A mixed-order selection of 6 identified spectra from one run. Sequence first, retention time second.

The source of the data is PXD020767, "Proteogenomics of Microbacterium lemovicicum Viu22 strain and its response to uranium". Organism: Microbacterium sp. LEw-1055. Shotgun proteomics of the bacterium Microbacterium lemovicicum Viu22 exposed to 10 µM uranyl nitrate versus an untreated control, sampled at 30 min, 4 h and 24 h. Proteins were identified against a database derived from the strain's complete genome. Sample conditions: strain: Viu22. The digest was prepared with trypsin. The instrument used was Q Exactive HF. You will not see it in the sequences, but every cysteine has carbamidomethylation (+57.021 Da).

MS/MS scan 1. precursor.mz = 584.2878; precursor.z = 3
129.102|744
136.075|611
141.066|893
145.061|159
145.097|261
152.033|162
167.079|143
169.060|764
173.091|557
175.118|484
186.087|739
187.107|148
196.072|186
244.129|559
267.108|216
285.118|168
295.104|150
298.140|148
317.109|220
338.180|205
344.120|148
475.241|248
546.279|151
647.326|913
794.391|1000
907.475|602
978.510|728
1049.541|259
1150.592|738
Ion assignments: 175.118 (y1 +R) | 338.180 (y2 +Y) | 475.241 (y3 +H) | 546.279 (y4 +A) | 647.326 (y5 +T) | 794.391 (y6 +F) | 907.475 (y7 +L) | 978.510 (y8 +A) | 1049.541 (y9 +A) | 1150.592 (y10 +T) | 186.087 (b2 +AN) | 169.060 (b2-NH3) | 145.061 (internal-GS) | 145.097 (internal-TA-CO) | 173.091 (internal-TA) | 244.129 (internal-TAA) | 317.109 (internal-GSGD) | 136.075 (immonium Y)
Peptide call: ANGSGDVTAALFTAHYR [0.99]
RT (min): 67.4

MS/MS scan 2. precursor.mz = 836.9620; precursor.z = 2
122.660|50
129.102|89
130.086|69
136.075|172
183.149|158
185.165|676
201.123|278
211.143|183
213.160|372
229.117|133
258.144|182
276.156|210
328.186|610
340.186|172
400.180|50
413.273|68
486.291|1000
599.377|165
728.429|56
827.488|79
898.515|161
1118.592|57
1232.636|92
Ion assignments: 276.156 (y2 +EK) | 486.291 (y4 +PI) | 599.377 (y5 +L) | 728.429 (y6 +E) | 827.488 (y7 +V) | 898.515 (y8 +A) | 1118.592 (y10 +GY) | 1232.636 (y11 +N) | 213.160 (b2 +IV) | 328.186 (b3 +D) | 129.102 (y1-H2O) | 130.086 (y1-NH3) | 258.144 (y2-H2O) | 185.165 (a2) | 183.149 (internal-LP-CO) | 201.123 (internal-DI-CO) | 211.143 (internal-LP) | 229.117 (internal-DI) | 340.186 (internal-ELP) | 400.180 (internal-DING) | 136.075 (immonium Y)
Peptide call: IVDINGYAVELPIEK [0.99]
RT (min): 98.0

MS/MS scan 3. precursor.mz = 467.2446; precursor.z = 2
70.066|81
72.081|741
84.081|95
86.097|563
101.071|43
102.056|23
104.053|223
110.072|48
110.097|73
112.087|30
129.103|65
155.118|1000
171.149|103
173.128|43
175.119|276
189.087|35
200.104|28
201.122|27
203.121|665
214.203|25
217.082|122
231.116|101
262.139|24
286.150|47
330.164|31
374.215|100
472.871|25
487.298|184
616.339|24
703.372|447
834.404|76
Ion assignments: 175.119 (y1 +R) | 374.215 (y3 +AQ) | 487.298 (y4 +L) | 616.339 (y5 +E) | 703.372 (y6 +S) | 231.116 (b2 +VM) | 286.150 (y2-NH3) | 203.121 (a2) | 189.087 (internal-SE-CO) | 200.104 (internal-AQ) | 217.082 (internal-SE) | 330.164 (internal-SEL) | 72.081 (immonium V) | 86.097 (immonium L/I) | 101.071 (immonium Q) | 102.056 (immonium E) | 104.053 (immonium M) | 112.087 (immonium R-NH3)
Peptide call: VMSELAQR [0.99]
RT (min): 28.8

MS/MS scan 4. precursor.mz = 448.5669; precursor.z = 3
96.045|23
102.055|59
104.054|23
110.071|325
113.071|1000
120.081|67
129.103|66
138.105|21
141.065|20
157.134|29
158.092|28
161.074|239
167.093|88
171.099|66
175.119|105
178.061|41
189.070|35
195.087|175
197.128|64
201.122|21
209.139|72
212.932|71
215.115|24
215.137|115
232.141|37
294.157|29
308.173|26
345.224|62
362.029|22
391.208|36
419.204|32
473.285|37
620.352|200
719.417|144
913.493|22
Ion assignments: 175.119 (y1 +R) | 232.141 (y2 +G) | 345.224 (y3 +L) | 473.285 (y4 +Q) | 620.352 (y5 +F) | 719.417 (y6 +V) | 913.493 (y8 +GH) | 189.070 (b2 +GM) | 158.092 (y1-NH3) | 215.115 (y2-NH3) | 161.074 (a2) | 294.157 (internal-GHV) | 308.173 (internal-IGH) | 102.055 (immonium E) | 104.054 (immonium M) | 110.071 (immonium H) | 120.081 (immonium F)
Peptide call: GMEIGHVFQLGR [0.99]
RT (min): 72.3

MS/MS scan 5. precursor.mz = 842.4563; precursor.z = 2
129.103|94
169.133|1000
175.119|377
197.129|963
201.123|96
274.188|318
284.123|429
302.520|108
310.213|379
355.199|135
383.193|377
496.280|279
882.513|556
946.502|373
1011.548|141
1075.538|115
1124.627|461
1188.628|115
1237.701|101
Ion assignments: 175.119 (y1 +R) | 274.188 (y2 +V) | 946.502 (y8) | 1075.538 (y9 +E) | 1188.628 (y10 +L) | 284.123 (b3 +ADP) | 383.193 (b4 +V) | 496.280 (b5 +I) | 1011.548 (y9-CH4SO) | 1124.627 (y10-CH4SO) | 355.199 (a4) | 310.213 (internal-PVI)
Peptide call: ADPVILEPLM(+15.99)SVEVR [0.99]
RT (min): 95.0

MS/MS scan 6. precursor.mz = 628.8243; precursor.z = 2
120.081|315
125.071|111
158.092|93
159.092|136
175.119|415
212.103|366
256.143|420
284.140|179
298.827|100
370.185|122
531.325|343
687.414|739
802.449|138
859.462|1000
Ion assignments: 175.119 (y1 +R) | 531.325 (y5) | 687.414 (y7 +GV) | 802.449 (y8 +D) | 859.462 (y9 +G) | 212.103 (b3 +GGP) | 158.092 (y1-NH3) | 256.143 (internal-PW-CO) | 284.140 (internal-PW) | 159.092 (immonium W)
Peptide call: GGPWGDGVAATLR [0.99]
RT (min): 68.8